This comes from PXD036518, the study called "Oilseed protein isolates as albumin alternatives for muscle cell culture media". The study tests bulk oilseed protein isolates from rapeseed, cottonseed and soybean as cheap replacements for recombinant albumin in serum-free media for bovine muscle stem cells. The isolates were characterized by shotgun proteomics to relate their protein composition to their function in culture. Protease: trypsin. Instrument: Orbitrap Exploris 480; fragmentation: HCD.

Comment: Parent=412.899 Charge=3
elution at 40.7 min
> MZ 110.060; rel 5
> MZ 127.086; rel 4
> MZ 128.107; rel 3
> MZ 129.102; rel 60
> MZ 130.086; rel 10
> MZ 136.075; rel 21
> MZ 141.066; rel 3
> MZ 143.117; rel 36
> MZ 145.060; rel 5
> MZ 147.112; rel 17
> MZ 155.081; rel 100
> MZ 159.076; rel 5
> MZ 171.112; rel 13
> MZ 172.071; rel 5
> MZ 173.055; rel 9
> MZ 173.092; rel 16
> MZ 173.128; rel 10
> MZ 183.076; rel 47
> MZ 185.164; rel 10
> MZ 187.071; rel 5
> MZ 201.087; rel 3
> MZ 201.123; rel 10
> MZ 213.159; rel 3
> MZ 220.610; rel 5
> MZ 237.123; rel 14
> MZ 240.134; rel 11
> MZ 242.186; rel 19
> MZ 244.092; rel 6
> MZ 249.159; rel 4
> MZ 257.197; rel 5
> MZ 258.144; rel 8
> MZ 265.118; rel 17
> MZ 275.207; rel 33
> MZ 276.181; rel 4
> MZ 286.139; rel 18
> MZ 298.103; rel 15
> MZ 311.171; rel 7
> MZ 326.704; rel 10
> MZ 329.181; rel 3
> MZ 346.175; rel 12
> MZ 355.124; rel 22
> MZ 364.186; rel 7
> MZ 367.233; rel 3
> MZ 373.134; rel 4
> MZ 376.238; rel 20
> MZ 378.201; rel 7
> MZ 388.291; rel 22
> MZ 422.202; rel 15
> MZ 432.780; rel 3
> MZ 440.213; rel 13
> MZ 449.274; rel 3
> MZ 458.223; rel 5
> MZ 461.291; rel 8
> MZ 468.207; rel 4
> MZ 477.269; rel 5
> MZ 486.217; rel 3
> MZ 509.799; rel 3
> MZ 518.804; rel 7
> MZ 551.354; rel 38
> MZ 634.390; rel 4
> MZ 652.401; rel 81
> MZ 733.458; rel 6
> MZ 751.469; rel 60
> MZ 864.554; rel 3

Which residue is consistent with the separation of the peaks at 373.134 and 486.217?
Difference 113.083, in line with leucine or isoleucine (L/I) (residue mass 113.084).

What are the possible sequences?
EADGIVTYLKK
Est. probability: 0.99

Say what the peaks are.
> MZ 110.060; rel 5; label ?
> MZ 127.086; rel 4; label ?
> MZ 128.107; rel 3; label ?
> MZ 129.102; rel 60; label y1-H2O
> MZ 130.086; rel 10; label y1-NH3
> MZ 136.075; rel 21; label imm. Y
> MZ 141.066; rel 3; label ?
> MZ 143.117; rel 36; label internal GI-CO
> MZ 145.060; rel 5; label internal DG-CO
> MZ 147.112; rel 17; label y1
> MZ 155.081; rel 100; label ?
> MZ 159.076; rel 5; label internal AD-CO
> MZ 171.112; rel 13; label internal GI
> MZ 172.071; rel 5; label ?
> MZ 173.055; rel 9; label internal DG
> MZ 173.092; rel 16; label a2
> MZ 173.128; rel 10; label internal VT-CO
> MZ 183.076; rel 47; label b2-H2O
> MZ 185.164; rel 10; label internal IV-CO
> MZ 187.071; rel 5; label internal AD
> MZ 201.087; rel 3; label b2
> MZ 201.123; rel 10; label internal VT
> MZ 213.159; rel 3; label internal IV
> MZ 220.610; rel 5; label ?
> MZ 237.123; rel 14; label internal TY-CO
> MZ 240.134; rel 11; label ?
> MZ 242.186; rel 19; label internal LK
> MZ 244.092; rel 6; label internal ADG
> MZ 249.159; rel 4; label ?
> MZ 257.197; rel 5; label y2-H2O
> MZ 258.144; rel 8; label ?
> MZ 265.118; rel 17; label internal TY
> MZ 275.207; rel 33; label y2
> MZ 276.181; rel 4; label y4(2+)
> MZ 286.139; rel 18; label internal DGI
> MZ 298.103; rel 15; label b3-H2O
> MZ 311.171; rel 7; label ?
> MZ 326.704; rel 10; label y5(2+)
> MZ 329.181; rel 3; label ?
> MZ 346.175; rel 12; label internal VTY-H2O
> MZ 355.124; rel 22; label b4-H2O
> MZ 364.186; rel 7; label internal VTY
> MZ 367.233; rel 3; label y6-H2O(2+)
> MZ 373.134; rel 4; label b4
> MZ 376.238; rel 20; label y6(2+)
> MZ 378.201; rel 7; label internal TYL
> MZ 388.291; rel 22; label y3
> MZ 422.202; rel 15; label ?
> MZ 432.780; rel 3; label y7(2+)
> MZ 440.213; rel 13; label ?
> MZ 449.274; rel 3; label ?
> MZ 458.223; rel 5; label a5
> MZ 461.291; rel 8; label y8(2+)
> MZ 468.207; rel 4; label b5-H2O
> MZ 477.269; rel 5; label internal IVTY
> MZ 486.217; rel 3; label b5
> MZ 509.799; rel 3; label y9-H2O(2+)
> MZ 518.804; rel 7; label y9(2+)
> MZ 551.354; rel 38; label y4
> MZ 634.390; rel 4; label y5-H2O
> MZ 652.401; rel 81; label y5
> MZ 733.458; rel 6; label y6-H2O
> MZ 751.469; rel 60; label y6
> MZ 864.554; rel 3; label y7

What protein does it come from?
Protein disulfide-isomerase (DARMORV10_A08P28820.1, A0A817A6P2, Brassica napus), residues 131 to 141; number of other genes with the same peptide: 7.